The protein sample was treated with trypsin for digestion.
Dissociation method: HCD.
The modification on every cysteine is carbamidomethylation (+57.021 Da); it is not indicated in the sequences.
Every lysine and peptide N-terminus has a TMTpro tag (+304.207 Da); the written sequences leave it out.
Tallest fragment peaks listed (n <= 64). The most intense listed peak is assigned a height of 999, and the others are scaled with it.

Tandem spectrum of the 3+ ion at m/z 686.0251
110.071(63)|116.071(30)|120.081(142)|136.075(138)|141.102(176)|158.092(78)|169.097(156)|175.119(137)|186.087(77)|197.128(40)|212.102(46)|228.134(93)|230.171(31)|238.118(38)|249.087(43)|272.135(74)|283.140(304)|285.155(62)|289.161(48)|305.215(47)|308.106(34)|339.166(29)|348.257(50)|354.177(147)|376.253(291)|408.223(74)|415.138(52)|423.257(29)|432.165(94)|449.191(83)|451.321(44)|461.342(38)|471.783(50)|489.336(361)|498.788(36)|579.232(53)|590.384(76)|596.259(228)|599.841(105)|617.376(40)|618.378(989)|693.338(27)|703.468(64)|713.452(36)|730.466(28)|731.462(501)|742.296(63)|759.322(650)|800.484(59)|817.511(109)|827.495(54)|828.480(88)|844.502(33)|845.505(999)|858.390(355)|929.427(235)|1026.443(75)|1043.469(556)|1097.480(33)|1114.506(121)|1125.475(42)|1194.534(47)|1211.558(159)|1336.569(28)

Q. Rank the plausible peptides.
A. AIELNPANAVYFCNR
Probability correct: 99%

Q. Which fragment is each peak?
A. y_1 (175.119), y_2 (289.161), y_3 (449.191), y_4 (596.259), y_5 (759.322), y_6 (858.390), y_7 (929.427), y_8 (1043.469), y_9 (1114.506), y_10 (1211.558), b_1 (376.253), b_2 (489.336), b_3 (618.378), b_4 (731.462), b_5 (845.505), y_1-NH3 (158.092), y_2-NH3 (272.135), y_3-NH3 (432.165), y_4-NH3 (579.232), y_5-NH3 (742.296), y_8-NH3 (1026.443), y_9-NH3 (1097.480), y_10-NH3 (1194.534), b_4-H2O (713.452), b_5-H2O (827.495), b_5-NH3 (828.480), a_1 (348.257), a_2 (461.342), a_3 (590.384), a_4 (703.468), a_5 (817.511), internal PA-CO (141.102), internal PA (169.097), internal AN (186.087), internal NP (212.102), internal LN (228.134), internal NPA (283.140), internal NAV (285.155), internal FC (308.106), internal PANA (354.177), Imm-F (120.081), Imm-Y (136.075), cleaved tag (305.215)

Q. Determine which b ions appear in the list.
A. b1, b2, b3, b4 and b5.